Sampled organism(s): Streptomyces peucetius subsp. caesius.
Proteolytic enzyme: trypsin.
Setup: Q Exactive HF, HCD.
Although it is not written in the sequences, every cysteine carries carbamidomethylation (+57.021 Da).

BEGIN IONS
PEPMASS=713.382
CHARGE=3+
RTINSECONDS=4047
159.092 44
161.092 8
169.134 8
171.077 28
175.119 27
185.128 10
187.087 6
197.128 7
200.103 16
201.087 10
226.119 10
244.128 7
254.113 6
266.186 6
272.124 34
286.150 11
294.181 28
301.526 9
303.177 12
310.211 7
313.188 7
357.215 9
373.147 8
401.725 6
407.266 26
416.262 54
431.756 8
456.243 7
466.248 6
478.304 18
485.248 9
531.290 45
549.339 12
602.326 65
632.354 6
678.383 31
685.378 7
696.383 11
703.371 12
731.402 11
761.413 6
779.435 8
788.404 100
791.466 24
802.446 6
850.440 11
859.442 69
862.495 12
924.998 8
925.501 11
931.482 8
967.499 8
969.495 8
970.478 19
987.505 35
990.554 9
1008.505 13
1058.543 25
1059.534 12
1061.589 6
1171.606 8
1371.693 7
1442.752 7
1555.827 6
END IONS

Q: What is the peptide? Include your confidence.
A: STTPPVLAAELAQAWADIQR
Match confidence: almost certain
Alternative assignments: -

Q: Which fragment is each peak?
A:
159.092 imm(W)
161.092 a_2
169.134 internal PV-CO
171.077 b_2-H2O
175.119 y_1
185.128 internal LA
197.128 internal PV
200.103 internal AQ
201.087 internal AE
272.124 b_3-H2O
286.150 y_2-NH3
294.181 internal PPV
303.177 y_2
310.211 internal PVL
313.188 internal LAQ
407.266 internal PPVL
416.262 y_3
478.304 internal PPVLA
485.248 y_8-H2O 2+
531.290 y_4
549.339 internal PPVLAA
602.326 y_5
678.383 b_7-H2O
696.383 b_7
788.404 y_6
859.442 y_7
924.998 y_17 2+
925.501 y_17 2+ iso1
967.499 b_10
969.495 y_8-H2O
970.478 y_8-NH3
987.505 y_8
1058.543 y_9
1171.606 y_10
1371.693 y_12
1442.752 y_13
1555.827 y_14

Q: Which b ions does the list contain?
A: b7 and b10.

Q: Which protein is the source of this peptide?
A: SprT-like domain-containing protein (OGH68_26530, A0ABY6ICD3), residues 2 to 21.

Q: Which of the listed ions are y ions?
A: y1, y2, y3, y4, y5, y6, y7, y8, y9, y10, y12, y13, y14 and y17.